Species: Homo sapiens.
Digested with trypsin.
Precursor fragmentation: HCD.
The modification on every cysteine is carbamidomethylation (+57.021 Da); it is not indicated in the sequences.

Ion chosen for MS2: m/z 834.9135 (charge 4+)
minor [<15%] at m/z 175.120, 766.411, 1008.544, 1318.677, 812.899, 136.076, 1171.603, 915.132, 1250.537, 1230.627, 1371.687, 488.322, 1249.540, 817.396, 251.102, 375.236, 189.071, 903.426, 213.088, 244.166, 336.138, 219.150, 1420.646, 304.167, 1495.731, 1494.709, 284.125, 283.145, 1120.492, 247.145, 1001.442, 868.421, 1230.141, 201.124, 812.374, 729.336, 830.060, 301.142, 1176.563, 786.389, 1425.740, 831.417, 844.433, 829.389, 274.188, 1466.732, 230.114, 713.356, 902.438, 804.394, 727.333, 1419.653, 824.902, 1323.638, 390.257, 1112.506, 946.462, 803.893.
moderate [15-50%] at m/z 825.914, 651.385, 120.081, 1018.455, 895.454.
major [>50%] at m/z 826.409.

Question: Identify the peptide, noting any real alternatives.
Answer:
1. MGFSTAPDAPYTHWKQTVFYLEDYLTVR - strong

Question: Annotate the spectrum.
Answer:
175.120	y1
274.188	y2
375.236	y3
488.322	y4
651.385	y5
766.411	y6
895.454	y7
1008.544	y8
1171.603	y9
1318.677	y10
1230.141	y19^2
1371.687	y22^2
189.071	b2
336.138	b3
1120.492	b11-H2O
284.125	int. APD
120.081	imm F
136.076	imm Y

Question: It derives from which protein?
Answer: Protein arginine N-methyltransferase 8 (PRMT8, Q9NR22), residues 322 to 349.

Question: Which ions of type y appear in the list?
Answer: y1, y2, y3, y4, y5, y6, y7, y8, y9, y10, y19 and y22.

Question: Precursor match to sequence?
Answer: By calculation the m/z is 834.9063, which means an error of +8.6 ppm.

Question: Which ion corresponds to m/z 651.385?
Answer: m/z 651.385: y5, the last 5 residues (YLTVR), charge 1+.